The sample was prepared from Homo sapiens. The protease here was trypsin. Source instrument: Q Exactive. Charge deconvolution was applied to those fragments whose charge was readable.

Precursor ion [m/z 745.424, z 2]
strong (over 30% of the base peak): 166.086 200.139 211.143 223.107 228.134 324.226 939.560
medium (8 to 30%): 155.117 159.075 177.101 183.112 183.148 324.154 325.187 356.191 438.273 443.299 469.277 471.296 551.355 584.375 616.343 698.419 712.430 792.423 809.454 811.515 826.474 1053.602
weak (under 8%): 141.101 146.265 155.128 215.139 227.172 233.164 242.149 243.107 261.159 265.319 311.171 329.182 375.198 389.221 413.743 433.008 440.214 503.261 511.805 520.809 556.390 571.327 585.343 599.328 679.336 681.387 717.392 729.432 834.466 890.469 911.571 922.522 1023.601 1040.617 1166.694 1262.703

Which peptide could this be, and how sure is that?
#1 NIPLLFLQNITGF	99%

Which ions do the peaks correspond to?
int TG at 159.075, y1 at 166.086, int IP-CO at 183.148, a2 at 200.139, int IP at 211.143, int IT at 215.139, y2 at 223.107, b2 at 228.134, int LF-CO at 233.164, int LQ at 242.149, int QN at 243.107, int LF at 261.159, int NIT-H2O at 311.171, y3 at 324.154, int IPL at 324.226, b3 at 325.187, int NIT at 329.182, int LQN at 356.191, b4 at 438.273, int LQNI at 469.277, int PLLF at 471.296, int FLQN at 503.261, b5 at 551.355, int PLLFL at 584.375, y6 at 679.336, b6-NH3 at 681.387, b6 at 698.419, y7 at 792.423, b7 at 811.515, a8 at 911.571, b8-NH3 at 922.522, b8 at 939.560, b9 at 1053.602, b10 at 1166.694, y11 at 1262.703

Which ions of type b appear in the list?
b2, b3, b4, b5, b6, b7, b8, b9 and b10.

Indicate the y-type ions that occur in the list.
y1, y2, y3, y6, y7 and y11.

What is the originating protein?
Methylcrotonoyl-CoA carboxylase beta chain, mitochondrial (MCCC2, Q9HCC0), residues 395 to 407.